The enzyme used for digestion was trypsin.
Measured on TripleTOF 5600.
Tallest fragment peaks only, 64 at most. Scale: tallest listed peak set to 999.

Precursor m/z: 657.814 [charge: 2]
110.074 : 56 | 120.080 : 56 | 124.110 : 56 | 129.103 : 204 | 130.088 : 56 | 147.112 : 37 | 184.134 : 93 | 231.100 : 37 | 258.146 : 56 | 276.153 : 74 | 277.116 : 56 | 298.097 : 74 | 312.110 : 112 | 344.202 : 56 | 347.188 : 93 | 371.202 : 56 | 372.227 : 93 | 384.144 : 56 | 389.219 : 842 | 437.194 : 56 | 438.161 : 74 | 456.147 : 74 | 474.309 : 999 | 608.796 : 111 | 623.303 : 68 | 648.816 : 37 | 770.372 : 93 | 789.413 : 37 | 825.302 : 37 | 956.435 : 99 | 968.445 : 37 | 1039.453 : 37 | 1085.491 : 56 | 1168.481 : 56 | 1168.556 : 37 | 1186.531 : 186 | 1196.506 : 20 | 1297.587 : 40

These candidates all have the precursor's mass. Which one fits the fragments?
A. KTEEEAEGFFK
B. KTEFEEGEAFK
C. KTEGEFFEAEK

Candidate C, KTEGEFFEAEK. Matched b and y ion counts: 4 for A, 4 for B and 10 for C.

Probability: 99%
Explained peaks:
147.112 → y1+
276.153 → y2+
347.188 → y3+
623.303 → y5+
770.372 → y6+
956.435 → y8+
1085.491 → y9+
1186.531 → y10+
968.445 → b8+
1039.453 → b9+
129.103 → y1-H2O+
130.088 → y1-NH3+
258.146 → y2-H2O+
648.816 → prec-H2O++
120.080 → immonium F